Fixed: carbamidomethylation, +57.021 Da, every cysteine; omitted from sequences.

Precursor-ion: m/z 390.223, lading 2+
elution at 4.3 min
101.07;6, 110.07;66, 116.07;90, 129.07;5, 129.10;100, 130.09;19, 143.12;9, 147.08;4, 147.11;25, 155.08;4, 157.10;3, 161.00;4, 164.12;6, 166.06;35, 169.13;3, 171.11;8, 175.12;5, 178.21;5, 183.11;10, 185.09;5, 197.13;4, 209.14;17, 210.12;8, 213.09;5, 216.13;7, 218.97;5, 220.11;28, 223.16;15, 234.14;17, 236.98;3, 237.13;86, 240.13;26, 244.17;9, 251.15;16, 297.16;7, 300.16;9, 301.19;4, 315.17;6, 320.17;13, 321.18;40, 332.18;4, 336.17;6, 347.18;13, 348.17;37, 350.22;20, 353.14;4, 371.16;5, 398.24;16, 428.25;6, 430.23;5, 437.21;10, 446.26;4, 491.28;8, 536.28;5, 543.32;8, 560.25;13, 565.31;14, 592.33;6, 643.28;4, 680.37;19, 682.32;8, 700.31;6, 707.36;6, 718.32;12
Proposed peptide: VHIGEKP
Est. probability: 45%
Runners-up: VHLGEKP - 45%
I/L variants: identical fragment masses.
Precursor neutral mass: 778.431 Da
Peak labels for the first candidate: 110.07 [immonium H]; 116.07 [y1]; 209.14 [a2]; 237.13 [b2]; 244.17 [y2]; 297.16 [internal GEK-18]; 300.16 [internal IGE]; 315.17 [internal GEK]; 332.18 [y6-17^2+]; 350.22 [b3]; 428.25 [internal IGEK]; 430.23 [y4]; 437.21 [internal HIGE]; 536.28 [b5]; 543.32 [y5]; 680.37 [y6]

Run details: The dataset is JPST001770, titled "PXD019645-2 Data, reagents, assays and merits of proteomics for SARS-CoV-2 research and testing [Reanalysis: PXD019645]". The study provides deep-scale proteomes of cell lines used in SARS-CoV-2 research (Calu-3, Caco-2, ACE2-transfected A549 and Vero E6) and follows proteome changes in Vero E6 cells on viral infection. It also builds spectral libraries for DIA and PRM assays of SARS-CoV-2 proteins. Cleavage enzyme: trypsin. Measurements were performed with Orbitrap Fusion Lumos as the instrument.